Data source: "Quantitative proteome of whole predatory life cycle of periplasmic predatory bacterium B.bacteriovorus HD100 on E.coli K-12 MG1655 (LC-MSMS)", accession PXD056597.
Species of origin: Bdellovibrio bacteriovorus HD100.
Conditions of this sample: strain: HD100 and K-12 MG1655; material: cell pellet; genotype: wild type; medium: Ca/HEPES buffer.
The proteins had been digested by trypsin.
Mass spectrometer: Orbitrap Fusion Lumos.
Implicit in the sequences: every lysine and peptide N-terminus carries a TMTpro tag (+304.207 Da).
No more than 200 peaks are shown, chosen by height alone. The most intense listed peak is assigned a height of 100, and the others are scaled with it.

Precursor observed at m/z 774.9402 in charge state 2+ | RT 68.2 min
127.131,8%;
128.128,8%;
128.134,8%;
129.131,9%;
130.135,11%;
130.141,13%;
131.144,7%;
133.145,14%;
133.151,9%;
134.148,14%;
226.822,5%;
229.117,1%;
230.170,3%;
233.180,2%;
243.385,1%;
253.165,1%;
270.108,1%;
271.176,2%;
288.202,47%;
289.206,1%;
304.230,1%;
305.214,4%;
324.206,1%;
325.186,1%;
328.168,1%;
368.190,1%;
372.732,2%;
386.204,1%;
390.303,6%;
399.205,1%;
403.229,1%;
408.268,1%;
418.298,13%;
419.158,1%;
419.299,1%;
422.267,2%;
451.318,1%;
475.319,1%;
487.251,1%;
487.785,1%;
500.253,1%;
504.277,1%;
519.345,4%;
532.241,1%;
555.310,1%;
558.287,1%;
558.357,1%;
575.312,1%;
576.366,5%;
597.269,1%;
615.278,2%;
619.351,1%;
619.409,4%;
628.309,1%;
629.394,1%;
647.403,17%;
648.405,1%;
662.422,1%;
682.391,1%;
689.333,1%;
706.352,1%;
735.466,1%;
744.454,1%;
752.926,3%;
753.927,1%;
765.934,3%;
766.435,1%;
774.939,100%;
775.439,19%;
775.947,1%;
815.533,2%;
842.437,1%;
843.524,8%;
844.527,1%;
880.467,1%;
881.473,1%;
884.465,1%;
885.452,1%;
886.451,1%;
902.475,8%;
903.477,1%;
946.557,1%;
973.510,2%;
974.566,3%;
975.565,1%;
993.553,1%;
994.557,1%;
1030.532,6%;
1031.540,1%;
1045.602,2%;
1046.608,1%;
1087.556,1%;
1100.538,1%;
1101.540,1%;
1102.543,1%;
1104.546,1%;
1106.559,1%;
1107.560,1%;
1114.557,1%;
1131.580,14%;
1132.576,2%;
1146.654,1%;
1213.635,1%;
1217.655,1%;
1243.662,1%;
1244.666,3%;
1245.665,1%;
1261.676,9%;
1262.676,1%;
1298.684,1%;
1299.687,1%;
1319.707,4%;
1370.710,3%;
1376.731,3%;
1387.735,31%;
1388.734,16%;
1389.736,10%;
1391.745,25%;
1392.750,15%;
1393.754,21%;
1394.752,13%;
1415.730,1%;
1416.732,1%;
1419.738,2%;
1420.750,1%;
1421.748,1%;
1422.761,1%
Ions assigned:
- 127.131: reporter ion
- 128.128: reporter ion
- 128.134: reporter ion
- 129.131: reporter ion
- 130.135: reporter ion
- 130.141: reporter ion
- 131.144: reporter ion
- 133.145: reporter ion
- 133.151: reporter ion
- 134.148: reporter ion
- 229.117: internal DL
- 271.176: y2-NH3
- 288.202: y2
- 289.206: y2 13C
- 305.214: tag ion
- 325.186: internal GAPV
- 328.168: internal PVM
- 386.204: y3-NH3
- 390.303: a1
- 399.205: internal APVM
- 403.229: y3
- 418.298: b1
- 419.158: internal MATD
- 419.299: b1 13C
- 487.251: y4-NH3
- 500.253: internal PVMAT
- 504.277: y4
- 519.345: b2
- 558.287: y5-NH3
- 558.357: b3-H2O
- 575.312: y5
- 576.366: b3
- 615.278: internal PVMATD
- 619.409: a4
- 629.394: b4-H2O
- 647.403: b4
- 648.405: b4 13C
- 689.333: y6-NH3
- 706.352: y6
- 744.454: b5
- 765.934: prec-H2O++
- 766.435: prec-H2O++ 13C
- 774.939: prec++
- 775.439: prec++ 13C
- 775.947: prec++ 13C2
- 815.533: a6
- 843.524: b6
- 844.527: b6 13C
- 884.465: y8-H2O
- 885.452: y8-NH3
- 886.451: y8-NH3 13C
- 902.475: y8
- 903.477: y8 13C
- 973.510: y9
- 974.566: b7
- 975.565: b7 13C
- 1030.532: y10
- 1031.540: y10 13C
- 1045.602: b8
- 1046.608: b8 13C
- 1114.557: y11-NH3
- 1131.580: y11
- 1132.576: y11 13C
- 1146.654: b9
- 1243.662: b10-H2O
- 1261.676: b10
- 1262.676: b10 13C
Putative peptide: LTGAPVMATDLR
How sure: very high, 99%
Next best: -
Elemental formula: C61[13C]7H118N16[15N]2O20S | Calculated mass: 1547.8666 Da | Bond coverage: 10 of 11 | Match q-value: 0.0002 | Organism: Bdellovibrio bacteriovorus | Order not fixed by the main ion series: L11-R12